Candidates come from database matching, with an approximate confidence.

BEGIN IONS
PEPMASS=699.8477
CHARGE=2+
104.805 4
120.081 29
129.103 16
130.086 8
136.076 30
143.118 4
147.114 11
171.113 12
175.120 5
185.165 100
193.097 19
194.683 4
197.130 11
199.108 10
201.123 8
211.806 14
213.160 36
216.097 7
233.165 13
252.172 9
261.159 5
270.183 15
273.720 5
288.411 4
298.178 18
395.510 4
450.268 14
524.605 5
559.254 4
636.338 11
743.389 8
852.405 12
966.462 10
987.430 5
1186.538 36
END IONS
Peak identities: [(147.114, "y1+"), (450.268, "y4+"), (636.338, "y6+"), (852.405, "y8+"), (966.462, "y9+"), (1186.538, "y11+"), (213.160, "b2+"), (270.183, "b3+"), (129.103, "y1-H2O+"), (130.086, "y1-NH3+"), (252.172, "b3-H2O+"), (185.165, "a2+"), (216.097, "internal-NT"), (120.081, "imm(F)"), (136.076, "imm(Y)")]
Shortlist:
1. LVGYNTDGEGFVK - 99%
Modified residues: none
Elemental formula: C63H95N15O21
Theoretical neutral mass: 1397.6827 Da
Precursor mass error: -1.3 ppm
Bonds covered: 7 of 12
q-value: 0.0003
From protein: Shikimate dehydrogenase (NADP(+)) (aroE, P54374)
Residues: 96-108
Observed mass: 1397.681 Da
Residues whose order the peaks leave open: L1-V2, T6-D7, G8-E9, G10-V12

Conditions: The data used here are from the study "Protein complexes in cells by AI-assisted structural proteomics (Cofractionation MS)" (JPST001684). The specimen is from Bacillus subtilis subsp. subtilis str. 168. Conditions of this sample: strain: 168. The sample was digested using trypsin. Analysis was carried out on Q Exactive.